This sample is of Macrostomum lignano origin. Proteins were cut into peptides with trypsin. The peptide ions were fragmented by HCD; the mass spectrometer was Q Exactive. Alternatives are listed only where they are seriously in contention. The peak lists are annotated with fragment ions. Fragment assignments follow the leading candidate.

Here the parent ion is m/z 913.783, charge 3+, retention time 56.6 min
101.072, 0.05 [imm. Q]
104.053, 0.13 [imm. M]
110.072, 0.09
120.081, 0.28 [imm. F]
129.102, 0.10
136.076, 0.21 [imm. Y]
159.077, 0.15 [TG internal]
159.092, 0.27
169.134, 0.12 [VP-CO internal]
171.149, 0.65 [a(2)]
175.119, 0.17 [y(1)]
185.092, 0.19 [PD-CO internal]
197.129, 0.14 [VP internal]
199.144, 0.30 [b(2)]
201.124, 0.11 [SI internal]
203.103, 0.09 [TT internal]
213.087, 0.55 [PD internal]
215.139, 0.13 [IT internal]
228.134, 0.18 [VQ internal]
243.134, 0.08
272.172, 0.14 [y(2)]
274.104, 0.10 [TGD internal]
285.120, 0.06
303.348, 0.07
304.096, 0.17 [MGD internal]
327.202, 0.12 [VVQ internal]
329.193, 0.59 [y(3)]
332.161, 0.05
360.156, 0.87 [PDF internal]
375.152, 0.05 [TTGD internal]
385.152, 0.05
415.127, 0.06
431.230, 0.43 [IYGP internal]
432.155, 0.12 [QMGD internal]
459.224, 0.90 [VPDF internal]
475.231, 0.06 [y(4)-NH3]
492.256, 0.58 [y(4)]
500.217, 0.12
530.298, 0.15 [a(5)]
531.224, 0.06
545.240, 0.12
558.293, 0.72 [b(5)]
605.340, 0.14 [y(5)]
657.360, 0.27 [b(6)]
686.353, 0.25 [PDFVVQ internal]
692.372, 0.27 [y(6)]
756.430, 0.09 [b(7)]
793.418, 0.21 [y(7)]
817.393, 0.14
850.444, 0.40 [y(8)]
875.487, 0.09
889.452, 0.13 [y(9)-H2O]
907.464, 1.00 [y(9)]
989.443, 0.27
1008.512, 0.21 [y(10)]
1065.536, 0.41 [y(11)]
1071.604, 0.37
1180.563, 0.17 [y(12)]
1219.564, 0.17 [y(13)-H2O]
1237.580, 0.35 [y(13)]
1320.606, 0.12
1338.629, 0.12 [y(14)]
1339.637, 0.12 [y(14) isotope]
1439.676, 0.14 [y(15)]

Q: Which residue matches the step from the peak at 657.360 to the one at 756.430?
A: They sit 99.070 apart, and that matches valine (V) (residue mass 99.068).

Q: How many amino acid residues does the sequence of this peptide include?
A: The peptide is 27 residues long.

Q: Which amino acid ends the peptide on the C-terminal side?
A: Residue: arginine (R).

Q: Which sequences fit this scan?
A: VVPDFVVQMGDITTGDGTGGTSIYGPR (0.99)